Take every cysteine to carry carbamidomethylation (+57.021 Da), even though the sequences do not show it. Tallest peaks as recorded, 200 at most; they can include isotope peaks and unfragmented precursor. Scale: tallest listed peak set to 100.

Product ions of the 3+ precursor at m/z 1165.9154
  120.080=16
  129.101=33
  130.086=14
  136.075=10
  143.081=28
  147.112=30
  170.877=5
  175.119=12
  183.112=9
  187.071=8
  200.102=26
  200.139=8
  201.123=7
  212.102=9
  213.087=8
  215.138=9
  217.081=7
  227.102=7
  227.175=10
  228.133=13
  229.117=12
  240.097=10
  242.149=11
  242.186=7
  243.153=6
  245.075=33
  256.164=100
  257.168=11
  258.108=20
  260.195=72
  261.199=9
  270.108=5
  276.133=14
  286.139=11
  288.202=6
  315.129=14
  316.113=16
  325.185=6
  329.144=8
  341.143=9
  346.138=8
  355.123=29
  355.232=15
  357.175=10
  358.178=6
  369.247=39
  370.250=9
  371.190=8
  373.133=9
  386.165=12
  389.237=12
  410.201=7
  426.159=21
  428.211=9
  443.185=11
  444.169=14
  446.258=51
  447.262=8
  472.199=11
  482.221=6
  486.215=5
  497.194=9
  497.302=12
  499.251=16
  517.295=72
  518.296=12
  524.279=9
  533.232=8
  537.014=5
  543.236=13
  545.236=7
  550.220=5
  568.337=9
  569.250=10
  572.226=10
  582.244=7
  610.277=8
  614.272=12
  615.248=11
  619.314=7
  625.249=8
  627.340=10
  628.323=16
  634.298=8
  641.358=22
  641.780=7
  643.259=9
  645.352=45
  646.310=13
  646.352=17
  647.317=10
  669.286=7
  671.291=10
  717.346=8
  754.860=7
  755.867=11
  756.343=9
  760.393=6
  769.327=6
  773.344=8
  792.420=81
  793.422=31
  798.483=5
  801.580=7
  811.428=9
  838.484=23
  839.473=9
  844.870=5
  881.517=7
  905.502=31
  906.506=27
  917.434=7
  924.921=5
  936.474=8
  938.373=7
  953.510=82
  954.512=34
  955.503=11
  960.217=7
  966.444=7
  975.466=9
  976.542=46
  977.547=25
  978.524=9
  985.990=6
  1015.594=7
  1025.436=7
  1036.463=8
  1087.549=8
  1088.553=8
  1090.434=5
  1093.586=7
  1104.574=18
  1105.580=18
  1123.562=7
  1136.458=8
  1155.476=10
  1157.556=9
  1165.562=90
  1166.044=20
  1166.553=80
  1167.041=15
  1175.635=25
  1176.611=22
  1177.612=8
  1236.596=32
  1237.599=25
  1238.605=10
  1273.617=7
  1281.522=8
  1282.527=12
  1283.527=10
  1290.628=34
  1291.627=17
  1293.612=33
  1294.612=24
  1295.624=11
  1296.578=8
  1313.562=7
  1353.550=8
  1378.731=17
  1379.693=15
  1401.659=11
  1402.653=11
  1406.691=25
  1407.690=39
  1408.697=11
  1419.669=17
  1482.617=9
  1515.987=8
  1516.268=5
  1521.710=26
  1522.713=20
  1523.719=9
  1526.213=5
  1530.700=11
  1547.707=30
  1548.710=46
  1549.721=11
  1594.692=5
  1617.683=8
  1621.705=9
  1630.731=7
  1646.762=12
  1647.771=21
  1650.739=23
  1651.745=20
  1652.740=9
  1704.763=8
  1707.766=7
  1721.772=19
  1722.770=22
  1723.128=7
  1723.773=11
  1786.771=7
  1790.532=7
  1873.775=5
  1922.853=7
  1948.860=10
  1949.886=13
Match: (carb)-VLLQANRDPDAGIDEAQVEQDAQALFQAGELK
Match confidence: 0.99
Lower-ranked matches: none in contention
Chemical formula: C149H239N43O54
Mass error: -1.0 ppm
Explained intensity: 46%
Cleavages seen: 17 of 31
Protein match: Annexin A5 (ANXA5, P08758)
Position in protein: 155-186
Measured neutral mass: 3494.724 Da
Order taken from the database: N6-R7, P9-D21, A22-Q23
Peak annotations: imm F (120.080), y1-18 (129.101), y1-17 (130.086), b1 (143.081), y1 (147.112), DA internal (187.071), QA internal (200.102), QV-28 internal (200.139), ID-28 internal (201.123), DP internal (213.087), DE-28 internal (217.081), LL internal (227.175), QV internal (228.133), ID internal (229.117), EQ-18 internal (240.097), LQ internal (242.149), y2-18 (242.186), DE internal (245.075), b2 (256.164), b2 M+1 (257.168), EQ internal (258.108), y2 (260.195), y2 M+1 (261.199), FQ internal (276.133), GID internal (286.139), QDA internal (315.129), DEA internal (316.113), EAQ internal (329.144), PDAG internal (341.143), EQD-18 internal (355.123), LLQ internal (355.232), QVE internal (357.175), b3 (369.247), b3 M+1 (370.250), AGEL internal (371.190), EQD internal (373.133), DAQA internal (386.165), y3 (389.237), EAQV internal (428.211), QDAQ internal (443.185), DEAQ internal (444.169), y4 (446.258), y4 M+1 (447.262), VEQD internal (472.199), b4 (497.302), y5 (517.295), y5 M+1 (518.296), b5 (568.337), PDAGID internal (569.250), y6-18 (627.340), y6-17 (628.323), y6 (645.352), y6 M+1 (646.352), y7 (792.420), y7 M+1 (793.422), b7 (838.484), y8 (905.502), y8 M+1 (906.506), b8 (953.510), b8 M+1 (954.512), y9 (976.542), y9 M+1 (977.547), y22-17(2+) (1157.556), y11 (1175.635)

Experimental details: The sample comes from Homo sapiens. Conditions of this sample: clinical group: histologically normal; time: fetal; material: liver; extract: basic reversed-phase peptide fractionation; method: basic reversed-phase fractionation, LTQ Orbitrap Elite; fraction: 14. Dissociation method: HCD.